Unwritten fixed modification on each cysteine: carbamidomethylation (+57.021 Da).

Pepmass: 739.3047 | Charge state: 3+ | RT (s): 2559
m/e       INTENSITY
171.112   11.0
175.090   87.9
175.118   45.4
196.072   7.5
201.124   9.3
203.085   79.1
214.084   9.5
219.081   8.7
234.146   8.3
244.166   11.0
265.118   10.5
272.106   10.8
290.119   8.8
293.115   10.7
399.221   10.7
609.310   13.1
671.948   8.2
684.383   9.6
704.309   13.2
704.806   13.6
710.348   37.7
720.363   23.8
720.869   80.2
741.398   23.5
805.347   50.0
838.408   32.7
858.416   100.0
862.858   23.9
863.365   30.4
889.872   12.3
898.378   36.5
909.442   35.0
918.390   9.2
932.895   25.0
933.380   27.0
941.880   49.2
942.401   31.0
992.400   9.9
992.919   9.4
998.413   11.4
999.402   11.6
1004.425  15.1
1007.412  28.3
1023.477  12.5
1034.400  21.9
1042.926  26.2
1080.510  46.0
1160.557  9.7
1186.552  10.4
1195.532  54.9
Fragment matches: -
Rank 1: no reliable match
Measured neutral mass: 2214.892 Da

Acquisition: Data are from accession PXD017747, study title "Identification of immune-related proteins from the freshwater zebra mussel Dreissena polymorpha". Species sampled: Dreissena polymorpha. Hemolymph centrifuged into hemocytes (Tri-reagent extraction) and plasma (acetone precipitation); short SDS-PAGE migration, single band, trypsin digestion; nanoLC C18 90 min gradient, Q Exactive HF data-dependent Top20, spectral counting. Protease used: trypsin. MS used: Q Exactive HF.